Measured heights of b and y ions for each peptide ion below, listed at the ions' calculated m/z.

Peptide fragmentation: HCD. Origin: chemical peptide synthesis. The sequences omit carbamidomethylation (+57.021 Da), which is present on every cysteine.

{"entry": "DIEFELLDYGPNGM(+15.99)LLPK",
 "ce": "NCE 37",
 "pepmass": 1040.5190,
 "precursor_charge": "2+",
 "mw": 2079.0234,
 "data": [[147.113,293,"y_1"],[229.118,716,"b_2"],[244.166,1000,"y_2"],[357.250,123,"y_3"],[358.161,864,"b_3"],[470.334,60,"y_4"],[505.229,328,"b_4"],[634.272,260,"b_5"],[674.391,48,"y_6"],[747.356,115,"b_6"],[885.486,92,"y_8"],[942.508,213,"y_9"],[1105.571,48,"y_10"],[1220.598,87,"y_11"]]}

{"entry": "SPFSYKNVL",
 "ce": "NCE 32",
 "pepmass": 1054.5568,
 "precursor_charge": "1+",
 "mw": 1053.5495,
 "data": [[185.092,184,"b_2"],[332.160,507,"b_3"],[419.193,677,"b_4"],[473.308,540,"y_4"],[582.256,323,"b_5"],[636.372,92,"y_5"],[710.351,471,"b_6"],[723.404,181,"y_6"],[824.394,794,"b_7"],[923.462,1000,"b_8"]]}

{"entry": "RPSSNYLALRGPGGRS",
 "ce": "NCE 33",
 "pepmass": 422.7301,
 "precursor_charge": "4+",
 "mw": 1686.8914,
 "data": [[106.050,44,"y_1"],[237.127,5,"y_5++"],[254.161,50,"b_2"],[262.151,5,"y_2"],[271.638,4,"b_5++"],[290.835,5,"y_9+++"],[319.172,4,"y_3"],[343.688,30,"y_7++"],[353.169,11,"b_6++"],[376.194,10,"y_4"],[400.230,170,"y_8++"],[428.225,61,"b_4"],[435.749,1000,"y_9++"],[473.247,28,"y_5"],[492.291,390,"y_10++"],[511.271,5,"y_15+++"],[530.268,80,"y_6"],[542.268,338,"b_5"],[573.823,66,"y_11++"],[630.844,7,"y_12++"],[705.331,151,"b_6"],[818.416,5,"b_7"]]}

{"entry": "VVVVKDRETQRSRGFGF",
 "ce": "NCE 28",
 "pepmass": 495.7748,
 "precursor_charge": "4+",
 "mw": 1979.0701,
 "data": [[166.086,123,"y_1"],[199.144,75,"b_2"],[223.108,21,"y_2"],[298.213,6,"b_3"],[413.720,8,"y_7++"],[447.565,12,"y_11+++"],[477.749,5,"y_8++"],[528.273,15,"y_9++"],[528.606,23,"y_13+++"],[561.629,117,"y_14+++"],[594.652,1000,"y_15+++"],[605.671,4,"b_16+++"],[627.674,356,"y_16+++"],[670.845,12,"y_11++"]]}

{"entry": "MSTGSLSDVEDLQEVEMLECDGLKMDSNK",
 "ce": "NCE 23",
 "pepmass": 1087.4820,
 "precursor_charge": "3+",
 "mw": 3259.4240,
 "data": [[147.113,198,"y_1"],[219.080,128,"b_2"],[348.188,349,"y_3"],[463.215,150,"y_4"],[464.181,175,"b_5"],[577.265,136,"b_6"],[594.255,119,"y_5"],[722.350,135,"y_6"],[779.324,154,"b_8"],[892.456,164,"y_8"],[949.421,135,"y_16++"],[1013.450,133,"y_17++"],[1069.992,156,"y_18++"],[1127.505,151,"y_19++"],[1192.027,460,"y_20++"],[1241.561,368,"y_21++"],[1296.556,156,"y_11"],[1299.074,210,"y_22++"],[1334.095,169,"b_24++"],[1342.590,1000,"y_23++"],[1399.132,311,"y_24++"],[1399.616,925,"b_25++"],[1409.640,148,"y_12"],[1442.648,238,"y_25++"],[1471.159,177,"y_26++"],[1540.680,169,"y_13"],[1669.723,134,"y_14"]]}

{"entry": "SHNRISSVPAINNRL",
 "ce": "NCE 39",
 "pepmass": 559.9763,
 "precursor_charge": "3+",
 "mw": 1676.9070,
 "data": [[132.102,60,"y_1"],[225.098,256,"b_2"],[248.125,104,"b_4++"],[288.203,32,"y_2"],[304.667,120,"b_5++"],[339.141,21,"b_3"],[348.183,234,"b_6++"],[391.699,188,"b_7++"],[399.235,169,"y_7++"],[402.246,83,"y_3"],[441.233,42,"b_8++"],[495.242,109,"b_4"],[516.289,391,"y_4"],[608.326,46,"b_5"],[629.373,496,"y_5"],[695.358,60,"b_6"],[700.410,641,"y_6"],[727.415,70,"y_13++"],[782.390,217,"b_7"],[797.463,1000,"y_7"],[881.459,162,"b_8"],[1049.549,28,"b_10"]]}

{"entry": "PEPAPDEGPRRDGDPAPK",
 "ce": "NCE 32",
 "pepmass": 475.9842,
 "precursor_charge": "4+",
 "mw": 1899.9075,
 "data": [[147.113,147,"y_1"],[227.103,664,"b_2"],[244.166,849,"y_2"],[315.203,52,"y_3"],[389.207,59,"y_11+++"],[395.193,53,"b_4"],[412.255,1000,"y_4"],[428.220,31,"y_8++"],[432.221,139,"y_12+++"],[497.227,72,"b_14+++"],[502.915,214,"y_14+++"],[526.594,51,"y_15+++"],[553.257,68,"b_16+++"],[558.945,569,"y_16+++"],[583.307,102,"y_11++"],[647.829,202,"y_12++"],[705.342,35,"y_13++"],[753.868,737,"y_14++"],[789.387,232,"y_15++"]]}

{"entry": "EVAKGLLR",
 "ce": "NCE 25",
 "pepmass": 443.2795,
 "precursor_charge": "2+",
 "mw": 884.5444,
 "data": [[175.119,128,"y_1"],[229.118,255,"b_2"],[288.203,62,"y_2"],[293.705,151,"y_5++"],[300.155,52,"b_3"],[329.224,556,"y_6++"],[378.758,255,"y_7++"],[401.287,67,"y_3"],[428.250,8,"b_4"],[458.309,1000,"y_4"],[485.272,9,"b_5"],[586.404,400,"y_5"],[598.356,14,"b_6"],[657.441,990,"y_6"],[711.440,37,"b_7"]]}

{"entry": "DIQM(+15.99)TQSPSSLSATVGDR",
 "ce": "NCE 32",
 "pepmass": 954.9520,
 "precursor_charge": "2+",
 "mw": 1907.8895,
 "data": [[175.119,171,"y_1"],[229.118,100,"b_2"],[290.146,16,"y_2"],[347.167,262,"y_3"],[357.177,243,"b_3"],[446.236,120,"y_4"],[504.212,148,"b_4"],[545.280,32,"y_11++"],[547.283,137,"y_5"],[588.796,10,"y_12++"],[605.260,72,"b_5"],[618.321,108,"y_6"],[705.353,245,"y_7"],[733.319,23,"b_6"],[776.867,9,"y_15++"],[818.437,80,"y_8"],[820.351,60,"b_7"],[840.896,8,"y_16++"],[905.469,107,"y_9"],[992.501,68,"y_10"],[1089.553,1000,"y_11"],[1176.585,630,"y_12"],[1304.644,188,"y_13"],[1405.692,261,"y_14"],[1552.727,57,"y_15"]]}

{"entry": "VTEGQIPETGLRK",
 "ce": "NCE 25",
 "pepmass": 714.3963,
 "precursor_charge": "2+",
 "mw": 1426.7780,
 "data": [[147.113,15,"y_1"],[201.123,52,"b_2"],[303.214,16,"y_2"],[330.166,12,"b_3"],[387.187,20,"b_4"],[400.735,12,"y_7++"],[416.298,3,"y_3"],[457.277,4,"y_8++"],[473.319,27,"y_4"],[515.246,149,"b_5"],[521.306,11,"y_9++"],[549.817,97,"y_10++"],[574.367,53,"y_5"],[614.338,174,"y_11++"],[628.330,232,"b_6"],[641.344,13,"b_12++"],[664.862,145,"y_12++"],[703.410,17,"y_6"],[725.383,3,"b_7"],[800.462,1000,"y_7"],[854.425,13,"b_8"],[913.547,149,"y_8"],[955.473,5,"b_9"],[1041.605,36,"y_9"],[1098.627,79,"y_10"],[1227.669,69,"y_11"],[1281.680,11,"b_12"],[1328.717,7,"y_12"]]}

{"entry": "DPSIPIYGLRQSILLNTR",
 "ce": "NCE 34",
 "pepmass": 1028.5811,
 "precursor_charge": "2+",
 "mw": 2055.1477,
 "data": [[175.119,33,"y_1"],[213.087,16,"b_2"],[276.167,7,"y_2"],[300.119,31,"b_3"],[413.203,8,"b_4"],[503.294,8,"y_4"],[816.494,10,"y_7"],[822.483,29,"y_14++"],[922.541,17,"y_16++"],[944.552,15,"y_8"],[971.068,1000,"y_17++"]]}

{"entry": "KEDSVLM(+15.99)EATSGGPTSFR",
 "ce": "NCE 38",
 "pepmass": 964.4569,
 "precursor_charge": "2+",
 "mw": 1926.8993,
 "data": [[175.119,609,"y_1"],[258.145,281,"b_2"],[322.187,86,"y_2"],[373.172,512,"b_3"],[409.219,122,"y_3"],[460.204,82,"b_4"],[559.272,148,"b_5"],[607.320,130,"y_5"],[664.341,279,"y_6"],[721.363,429,"y_7"],[808.395,686,"y_8"],[909.442,771,"y_9"],[980.480,1000,"y_10"],[1109.522,899,"y_11"],[1256.558,110,"y_12"],[1369.642,115,"y_13"],[1606.726,89,"b_16"]]}

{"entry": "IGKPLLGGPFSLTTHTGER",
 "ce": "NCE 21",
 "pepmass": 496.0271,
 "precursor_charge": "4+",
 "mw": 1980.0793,
 "data": [[171.113,30,"b_2"],[175.119,8,"y_1"],[255.176,8,"b_5++"],[299.208,15,"b_3"],[300.148,16,"y_5++"],[311.718,168,"b_6++"],[334.505,7,"y_9+++"],[340.229,36,"b_7++"],[350.672,20,"y_6++"],[361.183,24,"y_3"],[368.739,135,"b_8++"],[401.196,68,"y_7++"],[415.879,861,"y_11+++"],[417.266,33,"b_9++"],[434.886,259,"y_12+++"],[453.893,107,"y_13+++"],[457.738,81,"y_8++"],[462.231,37,"y_4"],[490.800,31,"b_10++"],[491.588,36,"y_14+++"],[501.254,301,"y_9++"],[507.293,11,"b_15+++"],[509.345,121,"b_5"],[534.316,9,"b_11++"],[540.975,7,"b_16+++"],[561.634,173,"y_16+++"],[574.788,246,"y_10++"],[599.290,27,"y_5"],[604.332,86,"y_17+++"],[622.429,132,"b_6"],[623.339,1000,"y_18+++"],[651.826,111,"y_12++"],[679.450,101,"b_7"],[680.336,503,"y_13++"],[700.337,24,"y_6"],[736.472,242,"b_8"],[736.878,44,"y_14++"],[801.385,18,"y_7"],[841.947,62,"y_16++"]]}

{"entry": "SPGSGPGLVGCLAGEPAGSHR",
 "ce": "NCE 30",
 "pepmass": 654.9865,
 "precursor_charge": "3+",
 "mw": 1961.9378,
 "data": [[175.119,113,"y_1"],[185.092,349,"b_2"],[242.114,37,"b_3"],[312.178,29,"y_2"],[312.664,530,"y_6++"],[329.146,24,"b_4"],[386.167,47,"b_5"],[399.210,17,"y_3"],[405.696,21,"y_8++"],[441.215,51,"y_9++"],[456.231,139,"y_4"],[497.757,25,"y_10++"],[527.268,114,"y_5"],[540.241,24,"b_7"],[577.772,32,"y_11++"],[624.321,1000,"y_6"],[653.325,155,"b_8"],[752.394,218,"b_9"],[789.396,82,"y_16++"],[809.415,74,"b_10"],[810.385,494,"y_8"],[817.907,42,"y_17++"],[861.423,54,"y_18++"],[881.422,339,"y_9"],[889.934,64,"y_19++"],[969.446,248,"b_11"],[994.506,309,"y_10"],[1082.530,75,"b_12"],[1153.567,27,"b_13"],[1210.589,303,"b_14"],[1339.631,33,"b_15"]]}